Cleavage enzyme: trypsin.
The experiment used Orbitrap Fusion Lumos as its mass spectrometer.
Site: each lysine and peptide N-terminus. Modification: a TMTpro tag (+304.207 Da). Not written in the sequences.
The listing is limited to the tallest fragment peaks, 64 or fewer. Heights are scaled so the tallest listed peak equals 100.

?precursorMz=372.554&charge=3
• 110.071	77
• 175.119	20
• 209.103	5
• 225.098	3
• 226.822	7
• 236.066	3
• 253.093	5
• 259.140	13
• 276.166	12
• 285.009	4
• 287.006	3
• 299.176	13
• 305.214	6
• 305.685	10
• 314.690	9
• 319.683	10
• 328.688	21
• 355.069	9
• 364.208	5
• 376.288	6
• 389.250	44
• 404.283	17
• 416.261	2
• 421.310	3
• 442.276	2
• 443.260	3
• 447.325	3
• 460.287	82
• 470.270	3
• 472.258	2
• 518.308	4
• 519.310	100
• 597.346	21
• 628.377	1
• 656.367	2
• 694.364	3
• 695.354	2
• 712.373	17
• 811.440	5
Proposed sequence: VDHALTR, 99%
Chemical formula: C42[13C]7H83N13[15N]2O14
Explained intensity: 88%
Bonds covered: 6 of 6
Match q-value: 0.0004
Neutral mass: 1114.640 Da
Order not fixed by the main ion series: none
Marked peaks:
• 110.071	77 [immonium H]
• 175.119	20 [y1]
• 209.103	5 [int. HA]
• 225.098	3 [int. DH-CO]
• 226.822	7 [n/a]
• 236.066	3 [n/a]
• 253.093	5 [int. DH]
• 259.140	13 [y2-NH3]
• 276.166	12 [y2]
• 285.009	4 [n/a]
• 287.006	3 [n/a]
• 299.176	13 [y5++]
• 305.214	6 [intact tag]
• 305.685	10 [n/a]
• 314.690	9 [n/a]
• 319.683	10 [b3-H2O++]
• 328.688	21 [b3++]
• 355.069	9 [n/a]
• 364.208	5 [b4++]
• 376.288	6 [a1]
• 389.250	44 [y3]
• 404.283	17 [b1]
• 416.261	2 [n/a]
• 421.310	3 [n/a]
• 442.276	2 [y4-H2O]
• 443.260	3 [y4-NH3]
• 447.325	3 [n/a]
• 460.287	82 [y4]
• 470.270	3 [n/a]
• 472.258	2 [n/a]
• 518.308	4 [n/a]
• 519.310	100 [b2]
• 597.346	21 [y5]
• 628.377	1 [a3]
• 656.367	2 [b3]
• 694.364	3 [y6-H2O]
• 695.354	2 [n/a]
• 712.373	17 [y6]
• 811.440	5 [n/a]